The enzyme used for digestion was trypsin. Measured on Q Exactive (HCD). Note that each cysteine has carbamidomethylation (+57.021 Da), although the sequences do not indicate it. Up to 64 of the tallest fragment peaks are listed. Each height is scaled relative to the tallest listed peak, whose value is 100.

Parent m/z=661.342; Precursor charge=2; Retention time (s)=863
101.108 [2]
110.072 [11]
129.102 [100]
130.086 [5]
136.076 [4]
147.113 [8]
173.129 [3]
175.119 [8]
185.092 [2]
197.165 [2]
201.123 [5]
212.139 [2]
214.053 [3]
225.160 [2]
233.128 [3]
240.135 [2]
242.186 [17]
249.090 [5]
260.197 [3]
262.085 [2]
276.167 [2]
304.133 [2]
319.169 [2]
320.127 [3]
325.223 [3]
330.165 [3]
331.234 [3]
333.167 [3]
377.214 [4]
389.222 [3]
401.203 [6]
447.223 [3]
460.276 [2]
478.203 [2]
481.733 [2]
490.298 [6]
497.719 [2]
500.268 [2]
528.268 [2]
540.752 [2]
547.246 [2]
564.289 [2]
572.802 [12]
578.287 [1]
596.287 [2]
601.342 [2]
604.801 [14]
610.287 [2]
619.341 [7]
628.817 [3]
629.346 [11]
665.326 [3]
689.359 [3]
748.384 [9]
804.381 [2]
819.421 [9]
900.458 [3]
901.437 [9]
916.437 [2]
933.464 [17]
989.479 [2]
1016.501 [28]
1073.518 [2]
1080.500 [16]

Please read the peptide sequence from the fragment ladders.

The precursor at m/z 661.342, charge 2+, has a neutral mass of 1320.669 Da.

Take water plus a proton (19.018) as the start and read the y series from the C-terminus:
y1 175.119: +156.101 = R
y2 276.167: +101.048 = T
y3 377.214: +101.047 = T
y4 490.298: +113.084 = L/I
y5 619.341: +129.043 = E
y6 748.384: +129.043 = E
y7 819.421: +71.037 = A
y8 933.464: +114.043 = N
y9 1080.500: +147.036 = M(+15.99)
From the final y ion to the full peptide (MH+): 241.18 = a gap consistent with K + L/I

b ions read from the N-terminal end; the starting point is a proton (1.007):
b2 242.186: +241.179 = a gap consistent with K + L/I
b3 389.222: +147.036 = M(+15.99)

From these steps alone: [241.179]M[+15.9949]NAEELTTR. Read L as L or I.

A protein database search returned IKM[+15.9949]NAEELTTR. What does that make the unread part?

IK accounts for the 241.179 gap (calc. 241.179).
The peptide's calculated mass is 1320.671 Da.

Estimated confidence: 0.99
Peaks accounted for: 101.108 -> imm K | 175.119 -> y1 | 225.160 -> b2-NH3 | 242.186 -> b2 | 276.167 -> y2 | 325.223 -> b3-CH4SO | 377.214 -> y3 | 389.222 -> b3 | 490.298 -> y4 | 540.752 -> y9^2 | 572.802 -> y10-CH4SO^2 | 596.287 -> y10-NH3^2 | 604.801 -> y10^2 | 619.341 -> y5 | 629.346 -> p-CH4SO^2 | 748.384 -> y6 | 819.421 -> y7 | 916.437 -> y8-NH3 | 933.464 -> y8 | 1016.501 -> y9-CH4SO | 1080.500 -> y9
Looks chimeric with: TM[+15.9949]ATPDGESQIR, 2+, precursor 661.31. Ions: 249.090 -> b2 | 320.127 -> b3 | 689.359 -> y6 | 804.381 -> y7 | 901.437 -> y8 | 1073.518 -> y10